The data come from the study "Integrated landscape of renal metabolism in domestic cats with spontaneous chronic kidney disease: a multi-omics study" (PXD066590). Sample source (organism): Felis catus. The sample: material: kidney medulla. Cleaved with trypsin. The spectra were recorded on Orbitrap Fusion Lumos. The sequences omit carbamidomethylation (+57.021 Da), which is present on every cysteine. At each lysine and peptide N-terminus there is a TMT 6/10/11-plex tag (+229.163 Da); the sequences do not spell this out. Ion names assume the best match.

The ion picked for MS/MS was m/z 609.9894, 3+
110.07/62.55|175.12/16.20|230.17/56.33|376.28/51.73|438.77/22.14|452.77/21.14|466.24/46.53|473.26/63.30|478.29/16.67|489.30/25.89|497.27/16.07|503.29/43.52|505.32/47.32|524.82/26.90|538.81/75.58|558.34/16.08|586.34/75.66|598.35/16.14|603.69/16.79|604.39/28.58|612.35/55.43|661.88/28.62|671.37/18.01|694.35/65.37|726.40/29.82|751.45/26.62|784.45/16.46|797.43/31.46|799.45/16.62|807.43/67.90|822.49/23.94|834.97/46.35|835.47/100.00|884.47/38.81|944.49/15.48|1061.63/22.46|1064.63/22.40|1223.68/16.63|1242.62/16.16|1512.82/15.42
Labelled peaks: 110.07 -> Imm-H; 175.12 -> y1; 230.17 -> intact tag; 466.24 -> y3; 473.26 -> b2; 558.34 -> a3; 586.34 -> b3; 694.35 -> y5; 797.43 -> b5; 807.43 -> y6; 884.47 -> b6; 944.49 -> y7; 1242.62 -> y10
Peptide candidates: {"NEIPNSHILDQYR": "confident, 99%"}
Modifications: only the fixed ones
Intensity explained: 40%
Bonds covered: 8 of 12
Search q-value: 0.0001
Taxon: Felis catus
Stretches of unproven order: N1-E2, P4-N5, L9-D10, Q11-Y12
Likely interfering peptide: KEGMTAFVEK, charge 3, m/z 609.69; its peaks: 376.28 -> y1; 505.32 -> y2; 604.39 -> y3; 751.45 -> y4; 822.49 -> y5; 1223.68 -> b7